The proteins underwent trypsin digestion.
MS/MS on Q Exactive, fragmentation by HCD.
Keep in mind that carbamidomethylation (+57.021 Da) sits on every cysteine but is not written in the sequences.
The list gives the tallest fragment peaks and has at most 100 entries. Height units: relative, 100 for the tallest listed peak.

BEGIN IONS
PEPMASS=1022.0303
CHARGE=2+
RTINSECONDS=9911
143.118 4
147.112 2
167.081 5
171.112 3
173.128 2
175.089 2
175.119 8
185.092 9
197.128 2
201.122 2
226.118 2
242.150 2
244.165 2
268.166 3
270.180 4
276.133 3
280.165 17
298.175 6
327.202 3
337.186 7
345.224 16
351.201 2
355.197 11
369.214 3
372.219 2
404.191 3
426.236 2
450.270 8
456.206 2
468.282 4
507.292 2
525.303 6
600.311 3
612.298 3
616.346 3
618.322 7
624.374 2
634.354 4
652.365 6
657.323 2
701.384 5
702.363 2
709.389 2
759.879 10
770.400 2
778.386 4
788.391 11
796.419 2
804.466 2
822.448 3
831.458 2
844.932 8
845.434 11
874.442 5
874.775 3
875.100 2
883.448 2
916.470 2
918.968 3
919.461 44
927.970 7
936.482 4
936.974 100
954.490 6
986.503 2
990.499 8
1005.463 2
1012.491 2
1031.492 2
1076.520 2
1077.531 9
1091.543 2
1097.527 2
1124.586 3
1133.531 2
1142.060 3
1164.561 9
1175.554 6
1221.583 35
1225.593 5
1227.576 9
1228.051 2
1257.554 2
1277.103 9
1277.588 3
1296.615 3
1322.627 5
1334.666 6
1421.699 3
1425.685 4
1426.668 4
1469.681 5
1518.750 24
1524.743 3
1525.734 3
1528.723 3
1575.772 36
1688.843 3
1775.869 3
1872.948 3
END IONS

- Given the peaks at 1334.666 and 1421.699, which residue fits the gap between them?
  Observed difference: 87.033. Matching residue: serine (S). Residue mass: 87.032.

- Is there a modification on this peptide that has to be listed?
  No reportable modification.

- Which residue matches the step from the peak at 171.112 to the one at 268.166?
  The gap is 97.054, which matches proline (P), residue mass 97.053.

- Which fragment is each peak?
  143.118 a2 | 167.081 internal-PS-H2O | 171.112 b2 | 173.128 internal-SI-CO | 175.119 y1 | 185.092 internal-PS | 197.128 internal-VP | 201.122 internal-SI | 226.118 internal-APG | 268.166 b3 | 280.165 internal-PSI-H2O | 298.175 internal-PSI | 327.202 a4 | 337.186 b4-H2O | 345.224 y3 | 355.197 b4 | 450.270 b5-H2O | 468.282 b5 | 507.292 b6-H2O | 525.303 b6 | 600.311 y6-H2O | 618.322 y6 | 709.389 b8 | 759.879 y16++ | 788.391 y17++ | 804.466 b9-H2O | 844.932 y18++ | 845.434 y18++ isotope | 919.461 y9 | 927.970 y20-H2O++ | 936.974 y20++ | 986.503 y21++ | 990.499 y10 | 1077.531 y11 | 1124.586 b13 | 1164.561 y12 | 1221.583 y13 | 1334.666 y14 | 1421.699 y15 | 1518.750 y16 | 1575.772 y17 | 1688.843 y18 | 1872.948 y20

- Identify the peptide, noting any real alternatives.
  AVPSIGPSLGSSAPGFGTDGIR - almost certain

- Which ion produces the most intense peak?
  The m/z 936.974 peak is y20++, meaning the last 20 residues (PSIGPSLGSSAPGFGTDGIR), charge 2+.